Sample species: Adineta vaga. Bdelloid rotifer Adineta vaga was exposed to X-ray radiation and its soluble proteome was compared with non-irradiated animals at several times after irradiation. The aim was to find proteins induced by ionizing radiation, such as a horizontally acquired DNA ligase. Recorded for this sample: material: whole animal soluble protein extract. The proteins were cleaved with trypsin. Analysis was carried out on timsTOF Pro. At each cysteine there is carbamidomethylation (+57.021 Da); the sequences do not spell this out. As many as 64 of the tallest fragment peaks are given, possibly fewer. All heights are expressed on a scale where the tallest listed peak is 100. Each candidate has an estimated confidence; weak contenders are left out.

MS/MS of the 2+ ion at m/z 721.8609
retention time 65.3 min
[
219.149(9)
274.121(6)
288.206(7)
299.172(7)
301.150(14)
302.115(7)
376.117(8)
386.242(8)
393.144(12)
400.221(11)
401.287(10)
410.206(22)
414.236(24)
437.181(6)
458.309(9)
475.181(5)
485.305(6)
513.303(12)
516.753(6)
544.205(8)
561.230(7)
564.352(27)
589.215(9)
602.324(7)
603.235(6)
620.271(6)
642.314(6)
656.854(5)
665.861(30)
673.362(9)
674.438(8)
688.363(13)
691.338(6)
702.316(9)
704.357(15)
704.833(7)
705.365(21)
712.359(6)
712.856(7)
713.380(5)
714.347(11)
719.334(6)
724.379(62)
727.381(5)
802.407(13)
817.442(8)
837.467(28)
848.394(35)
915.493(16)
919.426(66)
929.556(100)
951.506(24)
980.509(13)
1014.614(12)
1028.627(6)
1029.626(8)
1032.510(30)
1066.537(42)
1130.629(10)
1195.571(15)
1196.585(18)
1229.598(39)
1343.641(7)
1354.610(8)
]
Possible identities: {"VNYDNLCYLIR": "near certain"}
Modified residues: only the fixed ones; Precursor mass error: +3.4 ppm; Intensity explained: 28%; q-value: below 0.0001; Observed mass: 1441.707 Da; Stretches of unproven order: I10-R11
What each peak is: 288.206 (y2+) | 401.287 (y3+) | 564.352 (y4+) | 724.379 (y5+) | 837.467 (y6+) | 951.506 (y7+) | 1066.537 (y8+) | 1229.598 (y9+) | 1343.641 (y10+) | 719.334 (b6+) | 475.181 (b4-NH3+) | 702.316 (b6-NH3+) | 691.338 (a6+) | 712.856 (p-H2O++)
Likely also present: LTQAVPGQLFIVR/2 at m/z 721.43, with 414.236 (b4+) | 513.303 (b5+) | 929.556 (y8+) | 1028.627 (y9+)